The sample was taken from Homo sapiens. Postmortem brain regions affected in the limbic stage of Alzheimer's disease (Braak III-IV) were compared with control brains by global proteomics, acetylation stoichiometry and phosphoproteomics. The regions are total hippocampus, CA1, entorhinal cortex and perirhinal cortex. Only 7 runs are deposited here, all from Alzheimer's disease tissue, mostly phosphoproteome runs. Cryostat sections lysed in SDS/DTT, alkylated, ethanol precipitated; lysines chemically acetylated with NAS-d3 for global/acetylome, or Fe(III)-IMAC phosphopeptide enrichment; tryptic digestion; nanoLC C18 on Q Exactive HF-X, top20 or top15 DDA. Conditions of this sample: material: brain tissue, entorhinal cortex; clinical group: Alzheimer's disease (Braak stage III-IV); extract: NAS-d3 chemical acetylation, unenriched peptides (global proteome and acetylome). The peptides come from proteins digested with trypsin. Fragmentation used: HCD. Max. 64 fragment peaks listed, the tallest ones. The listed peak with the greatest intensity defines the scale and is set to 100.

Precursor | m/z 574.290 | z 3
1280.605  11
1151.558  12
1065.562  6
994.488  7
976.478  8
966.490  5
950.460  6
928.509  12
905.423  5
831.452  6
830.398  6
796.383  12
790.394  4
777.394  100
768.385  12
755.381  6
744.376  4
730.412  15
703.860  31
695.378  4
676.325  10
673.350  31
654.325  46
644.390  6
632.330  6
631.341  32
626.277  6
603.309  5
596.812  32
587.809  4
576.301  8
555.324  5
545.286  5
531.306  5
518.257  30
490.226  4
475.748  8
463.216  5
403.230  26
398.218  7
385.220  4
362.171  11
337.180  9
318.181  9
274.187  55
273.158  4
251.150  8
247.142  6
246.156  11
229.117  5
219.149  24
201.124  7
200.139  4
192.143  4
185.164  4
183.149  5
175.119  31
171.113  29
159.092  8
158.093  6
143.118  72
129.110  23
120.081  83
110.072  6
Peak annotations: 362.171 y(4); 463.216 y(5); 576.301 y(6); 673.350 y(7); 744.376 y(8); 251.150 b(2); 398.218 b(3); 545.286 b(4); 676.325 b(5); 830.398 b(7); 755.381 b(6)-H2O; 110.072 H immonium; 120.081 F immonium
Proposed sequence: LHFFMPGFAPLTAQGS
Conf.: 98%
Modifications: none
Elemental formula: C82H117N19O20S
Calculated monoisotopic mass: 1719.8443 Da
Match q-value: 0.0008
From protein: Tubulin beta-1 chain (TUBB1, Q9H4B7)
Protein positions: 263-278
Taxon: Homo sapiens
Stretches of unproven order: L1-H2, P6-G7, A13-S16